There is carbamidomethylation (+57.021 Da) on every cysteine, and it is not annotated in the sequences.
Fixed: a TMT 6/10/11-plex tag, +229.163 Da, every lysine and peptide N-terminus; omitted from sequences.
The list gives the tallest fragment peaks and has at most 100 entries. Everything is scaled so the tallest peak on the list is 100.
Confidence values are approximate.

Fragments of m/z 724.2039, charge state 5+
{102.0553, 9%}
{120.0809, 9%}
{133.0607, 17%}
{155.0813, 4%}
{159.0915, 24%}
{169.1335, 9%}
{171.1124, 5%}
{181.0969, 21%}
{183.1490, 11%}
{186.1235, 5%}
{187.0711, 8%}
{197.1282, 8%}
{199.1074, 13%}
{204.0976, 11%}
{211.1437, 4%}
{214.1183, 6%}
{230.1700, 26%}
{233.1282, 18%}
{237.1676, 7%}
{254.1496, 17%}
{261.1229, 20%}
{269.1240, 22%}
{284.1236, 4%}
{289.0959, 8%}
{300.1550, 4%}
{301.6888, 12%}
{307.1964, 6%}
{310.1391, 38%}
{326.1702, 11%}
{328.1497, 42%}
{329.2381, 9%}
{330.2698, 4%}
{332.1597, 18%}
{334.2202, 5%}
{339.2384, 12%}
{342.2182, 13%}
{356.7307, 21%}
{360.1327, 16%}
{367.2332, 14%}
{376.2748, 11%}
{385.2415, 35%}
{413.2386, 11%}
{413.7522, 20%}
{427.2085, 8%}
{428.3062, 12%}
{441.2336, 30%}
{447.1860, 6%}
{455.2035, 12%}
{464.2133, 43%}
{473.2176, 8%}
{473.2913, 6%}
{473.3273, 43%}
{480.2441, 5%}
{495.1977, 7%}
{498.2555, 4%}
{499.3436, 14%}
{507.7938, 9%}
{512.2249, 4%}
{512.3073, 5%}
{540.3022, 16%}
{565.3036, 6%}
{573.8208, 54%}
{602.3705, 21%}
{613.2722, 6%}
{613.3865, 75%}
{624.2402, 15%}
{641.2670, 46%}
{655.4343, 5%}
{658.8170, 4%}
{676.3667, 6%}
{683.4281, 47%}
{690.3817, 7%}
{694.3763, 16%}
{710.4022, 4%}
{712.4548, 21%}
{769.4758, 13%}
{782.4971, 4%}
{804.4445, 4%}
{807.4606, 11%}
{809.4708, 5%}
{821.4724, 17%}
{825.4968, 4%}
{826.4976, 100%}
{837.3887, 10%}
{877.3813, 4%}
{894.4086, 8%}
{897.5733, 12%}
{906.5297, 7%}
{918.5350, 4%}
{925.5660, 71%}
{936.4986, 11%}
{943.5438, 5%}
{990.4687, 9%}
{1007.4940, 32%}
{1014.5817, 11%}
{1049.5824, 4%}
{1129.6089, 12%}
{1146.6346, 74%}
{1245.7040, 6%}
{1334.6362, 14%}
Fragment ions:
E immonium 102.0553
y1 133.0607
W immonium 159.0915
y2-NH3 187.0711
y2 204.0976
int(VGG) 214.1183
whole tag 230.1700
int(GVP) 254.1496
int(PGN) 269.1240
int(GEP) 284.1236
int(PTE-H2O) 310.1391
int(EPV) 326.1702
int(PTE) 328.1497
b1 329.2381
int(PYA) 332.1597
int(PVGL) 367.2332
b2 428.3062
int(LPTE) 441.2336
y4-NH3 447.1860
int(PGNW) 455.2035
y4 464.2133
b3 499.3436
int(PGNWG) 512.2249
int(PTEIV) 540.3022
y8-NH3++ 565.3036
y8++ 573.8208
b4 613.3865
int(PGNWGE) 641.2670
int(PLDK) 683.4281
b5 712.4548
b6 769.4758
y5-NH3 804.4445
b7-NH3 809.4708
y5 821.4724
b7 826.4976
a8 897.5733
b8 925.5660
y6 936.4986
int(PLDKPY) 943.5438
y7 1049.5824
y8-NH3 1129.6089
y8 1146.6346
y9 1245.7040
Matches:
* VVANVGGVPGNWGEPVGLPTEIVPLDKPYAN, probability 99%
Mods: only the fixed ones | Calculated monoisotopic mass: 3615.9707 Da | Explained intensity: 62% | Bonds covered: 16 of 30 | Protein: DUF4198 domain-containing protein (DQK91_18590, A0A6P1ZCS2) | Precursor neutral mass: 3615.983 Da | Peptide ends: one end was not made by the enzyme | Order taken from the database: P9-I22, P28-Y29

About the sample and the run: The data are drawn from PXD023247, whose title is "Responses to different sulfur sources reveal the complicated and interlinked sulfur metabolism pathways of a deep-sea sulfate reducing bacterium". The sample originates from Oceanidesulfovibrio marinus. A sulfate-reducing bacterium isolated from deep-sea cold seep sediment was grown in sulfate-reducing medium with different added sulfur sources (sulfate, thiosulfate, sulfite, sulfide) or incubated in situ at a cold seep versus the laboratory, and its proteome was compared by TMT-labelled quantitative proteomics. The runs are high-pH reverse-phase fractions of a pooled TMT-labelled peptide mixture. Recorded for this sample: run type: fraction series; strain: CS1; material: cells. Proteolysis: trypsin. The mass spectrometer used was Q Exactive Plus, with HCD as the fragmentation method.